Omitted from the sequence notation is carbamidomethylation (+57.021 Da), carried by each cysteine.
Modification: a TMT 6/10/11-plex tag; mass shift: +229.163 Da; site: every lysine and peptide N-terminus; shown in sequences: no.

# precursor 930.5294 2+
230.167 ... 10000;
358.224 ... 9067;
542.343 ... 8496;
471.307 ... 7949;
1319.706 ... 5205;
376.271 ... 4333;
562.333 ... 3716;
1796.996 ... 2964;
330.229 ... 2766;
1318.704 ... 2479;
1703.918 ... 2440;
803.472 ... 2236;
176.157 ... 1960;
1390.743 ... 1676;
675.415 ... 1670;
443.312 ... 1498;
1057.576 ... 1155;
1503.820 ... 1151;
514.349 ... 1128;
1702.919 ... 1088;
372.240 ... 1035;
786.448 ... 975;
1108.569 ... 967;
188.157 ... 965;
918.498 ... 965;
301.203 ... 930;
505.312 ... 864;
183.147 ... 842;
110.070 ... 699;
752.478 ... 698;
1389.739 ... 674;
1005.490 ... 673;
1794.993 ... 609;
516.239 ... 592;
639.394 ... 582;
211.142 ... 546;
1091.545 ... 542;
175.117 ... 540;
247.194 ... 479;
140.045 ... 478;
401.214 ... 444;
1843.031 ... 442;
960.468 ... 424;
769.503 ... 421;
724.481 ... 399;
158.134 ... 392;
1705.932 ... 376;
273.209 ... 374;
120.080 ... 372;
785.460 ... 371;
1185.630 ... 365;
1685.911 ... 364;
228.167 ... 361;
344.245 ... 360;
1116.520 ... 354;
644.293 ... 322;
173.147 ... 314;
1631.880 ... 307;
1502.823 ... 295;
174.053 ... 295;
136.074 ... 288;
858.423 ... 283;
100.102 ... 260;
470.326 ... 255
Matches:
  QLAPIW(+3.99)DQLGEK (prob. 90%)
PTMs: oxidation to kynurenine on W6 | Molecular formula: C79[13C]8H140N18[15N]2O24 | Theoretical neutral mass: 1859.0558 Da | Precursor mass error: -6.2 ppm | Bond coverage: 11 of 11 | Organism: Nematostella vectensis | Order not shown by the fragments: none
Annotation:
376.271  y1
505.312  y2
562.333  y3
675.415  y4
803.472  y5
918.498  y6
1108.569  y7
1318.704  y9
1389.739  y10
1502.823  y11
358.224  b1
471.307  b2
542.343  b3
639.394  b4
752.478  b5
1057.576  b7
1185.630  b8
785.460  y5-H2O
786.448  y5-NH3
1091.545  y7-NH3
330.229  a1
443.312  a2
514.349  a3
724.481  a5
183.147  int(PI-CO)
211.142  int(PI)
401.214  int(PIW(+3.99))
516.239  int(PIW(+3.99)D)
644.293  int(PIW(+3.99)DQ)
230.167  intact tag

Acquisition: The sample is from Nematostella vectensis. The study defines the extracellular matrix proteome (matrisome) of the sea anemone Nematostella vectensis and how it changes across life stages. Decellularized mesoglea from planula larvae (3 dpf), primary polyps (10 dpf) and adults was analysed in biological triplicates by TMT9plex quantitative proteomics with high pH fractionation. Sample conditions: material: decellularized mesoglea (extracellular matrix). Peptides were produced with trypsin as the protease. These spectra were measured on Q Exactive.